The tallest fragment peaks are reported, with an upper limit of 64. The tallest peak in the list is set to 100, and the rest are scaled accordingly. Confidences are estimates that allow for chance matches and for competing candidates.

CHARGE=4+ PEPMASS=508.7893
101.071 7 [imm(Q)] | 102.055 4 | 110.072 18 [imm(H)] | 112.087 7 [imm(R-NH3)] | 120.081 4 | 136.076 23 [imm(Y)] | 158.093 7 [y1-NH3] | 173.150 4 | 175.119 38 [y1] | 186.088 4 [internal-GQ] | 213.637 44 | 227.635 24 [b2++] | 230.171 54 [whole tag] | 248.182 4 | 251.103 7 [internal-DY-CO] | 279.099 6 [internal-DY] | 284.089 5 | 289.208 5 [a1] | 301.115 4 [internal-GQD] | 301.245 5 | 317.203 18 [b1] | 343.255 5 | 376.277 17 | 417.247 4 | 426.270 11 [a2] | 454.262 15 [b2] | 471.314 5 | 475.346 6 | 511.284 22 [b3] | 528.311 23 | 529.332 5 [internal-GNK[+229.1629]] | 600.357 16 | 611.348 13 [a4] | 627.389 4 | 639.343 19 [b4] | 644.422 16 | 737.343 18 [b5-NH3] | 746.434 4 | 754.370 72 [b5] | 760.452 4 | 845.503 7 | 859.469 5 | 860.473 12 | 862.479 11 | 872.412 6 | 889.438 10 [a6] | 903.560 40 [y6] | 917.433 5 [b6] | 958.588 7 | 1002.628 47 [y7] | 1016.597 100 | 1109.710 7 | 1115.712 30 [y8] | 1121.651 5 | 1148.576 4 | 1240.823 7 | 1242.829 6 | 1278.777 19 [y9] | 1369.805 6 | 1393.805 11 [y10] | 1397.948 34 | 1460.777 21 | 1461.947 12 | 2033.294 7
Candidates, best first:
1. [+229.1629]-SHGQDYLVGNK[+229.1629]LSR, 99%
Modified residues: a TMT 6/10/11-plex tag on the N-terminus and a TMT 6/10/11-plex tag on K11
Formula: C83[13C]8H148N24[15N]2O26
Monoisotopic mass: 2031.1267 Da
Mass error: +0.7 ppm
Explained intensity: 57%
Precursor neutral mass: 2031.128 Da
Residues whose order the peaks leave open: G9-S13

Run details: Species sampled: Homo sapiens. Sample details: strain: iPSC line with NKX2-1 GFP and SFTPC tdTomato reporters; material: iPSC-derived alveolar epithelial type 2 cells; genotype: doxycycline-inducible KRAS G12D in AAVS1; extract: whole proteome; tmt mix: doxycycline vs vehicle. The sample was digested using trypsin. Instrument: Q Exactive HF-X. The software merged each recognised isotope cluster into one peak at charge 1.